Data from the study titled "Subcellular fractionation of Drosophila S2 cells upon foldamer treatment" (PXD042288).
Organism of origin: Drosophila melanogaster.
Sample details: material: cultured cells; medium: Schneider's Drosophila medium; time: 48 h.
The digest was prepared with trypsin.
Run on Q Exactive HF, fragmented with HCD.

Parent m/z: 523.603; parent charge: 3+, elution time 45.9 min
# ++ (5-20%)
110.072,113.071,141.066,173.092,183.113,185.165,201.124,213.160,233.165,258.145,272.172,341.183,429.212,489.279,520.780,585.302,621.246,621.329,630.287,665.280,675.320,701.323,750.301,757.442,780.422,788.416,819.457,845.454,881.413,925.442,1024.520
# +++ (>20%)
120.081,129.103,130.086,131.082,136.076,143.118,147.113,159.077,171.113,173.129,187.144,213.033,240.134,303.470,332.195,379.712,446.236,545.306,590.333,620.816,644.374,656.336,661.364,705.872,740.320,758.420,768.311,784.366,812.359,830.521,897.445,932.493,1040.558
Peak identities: no assignments
First choice: unassigned
Neutral mass: 1567.787 Da